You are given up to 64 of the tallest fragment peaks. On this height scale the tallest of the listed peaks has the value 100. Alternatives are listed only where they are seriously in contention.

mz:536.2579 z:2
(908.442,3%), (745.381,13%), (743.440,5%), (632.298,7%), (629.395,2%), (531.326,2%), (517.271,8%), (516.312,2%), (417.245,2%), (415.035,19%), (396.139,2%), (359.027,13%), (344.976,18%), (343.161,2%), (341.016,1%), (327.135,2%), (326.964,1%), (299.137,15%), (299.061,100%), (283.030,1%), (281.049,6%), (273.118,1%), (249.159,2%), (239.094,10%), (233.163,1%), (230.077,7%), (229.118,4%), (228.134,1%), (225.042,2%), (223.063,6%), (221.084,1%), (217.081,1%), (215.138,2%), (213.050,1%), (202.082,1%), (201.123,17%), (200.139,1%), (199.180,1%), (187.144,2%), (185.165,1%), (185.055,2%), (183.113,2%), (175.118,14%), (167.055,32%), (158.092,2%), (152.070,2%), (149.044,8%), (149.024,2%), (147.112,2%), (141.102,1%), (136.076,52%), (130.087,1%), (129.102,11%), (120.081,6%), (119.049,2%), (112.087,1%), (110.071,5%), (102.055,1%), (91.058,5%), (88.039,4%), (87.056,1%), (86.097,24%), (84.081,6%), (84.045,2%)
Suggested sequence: YYLDNLDR
Match probability: 99%
Competing matches: none
Mods: none
Elemental formula: C48H70N12O16
Explained intensity: 31%
Cleavages seen: 5 of 7
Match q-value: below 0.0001
Organism: Schistosoma mansoni
Precursor neutral mass: 1070.501 Da
Stretches of unproven order: N5-D7
Interpreted peaks:
Imm-L/I: 86.10
Imm-N: 87.06
Imm-D: 88.04
Imm-R-NH3: 112.09
Imm-Y: 136.08
y1-NH3: 158.09
y1: 175.12
y2-NH3: 273.12
a2: 299.14
b2: 327.14
LDN internal: 343.16
y4: 517.27
y5: 632.30
y6: 745.38
y7: 908.44

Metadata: The sample was sourced from Schistosoma mansoni. Conditions of this sample: material: male head; time: adult, 45 days after mouse infection; sex: male. Proteolytic enzyme: trypsin.